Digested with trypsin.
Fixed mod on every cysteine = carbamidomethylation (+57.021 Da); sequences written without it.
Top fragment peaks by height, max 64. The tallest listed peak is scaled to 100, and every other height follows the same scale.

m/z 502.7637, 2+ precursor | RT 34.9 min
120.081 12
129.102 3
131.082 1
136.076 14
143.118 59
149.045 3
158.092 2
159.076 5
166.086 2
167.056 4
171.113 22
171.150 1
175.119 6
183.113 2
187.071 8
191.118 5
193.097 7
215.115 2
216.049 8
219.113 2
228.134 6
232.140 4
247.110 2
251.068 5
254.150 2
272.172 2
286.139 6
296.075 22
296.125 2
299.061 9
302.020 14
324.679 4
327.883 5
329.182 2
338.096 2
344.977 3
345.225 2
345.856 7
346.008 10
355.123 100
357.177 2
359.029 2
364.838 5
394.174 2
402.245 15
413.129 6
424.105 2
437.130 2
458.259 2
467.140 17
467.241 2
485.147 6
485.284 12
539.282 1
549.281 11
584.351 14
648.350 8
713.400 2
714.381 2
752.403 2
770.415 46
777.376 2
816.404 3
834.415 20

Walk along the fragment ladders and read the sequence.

The precursor appears at m/z 502.7637 with charge 2+; its neutral mass is 1003.513 Da.

Reading the y ions from the C-terminus, with water plus a proton (19.018) as the start:
y1 175.119: +156.101 = R
y2 232.140: +57.021 = G
y3 345.225: +113.085 = L/I
y4 402.245: +57.020 = G
y5 549.281: +147.036 = M(+15.99)
y6 648.350: +99.069 = V
y? 834.415: +186.065 = possibly W, or A + D, or E + G
Step from the final y ion to the whole peptide (MH+): 170.11 = possibly A + V, or G + L/I

b-ion ladder, read starting at the N-terminus, from a single proton (1.007):
b2 171.113: +170.106 = possibly A + V, or G + L/I
b3 228.134: +57.021 = G
b4 357.177: +129.043 = E

Together the steps give {170.106}GEVM[Oxidation]GLGR, with each open stretch written as its mass. Read L as L or I.

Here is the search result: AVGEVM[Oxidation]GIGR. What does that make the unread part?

170.106 = AV (calculated 170.106)
Total: 1003.512 Da calculated, 1003.513 Da from the precursor.

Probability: 99%
Ions assigned: {"143.118": "a2", "158.092": "y1-17", "171.113": "b2", "175.119": "y1", "215.115": "y2-17", "228.134": "b3", "232.140": "y2", "286.139": "int VGE", "324.679": "y6^2+", "329.182": "a4", "345.225": "y3", "357.177": "b4", "402.245": "y4", "467.241": "y9^2+", "485.284": "y5-64", "539.282": "b6-64", "549.281": "y5", "584.351": "y6-64", "648.350": "y6", "770.415": "y8-64", "816.404": "y8-18", "834.415": "y8"}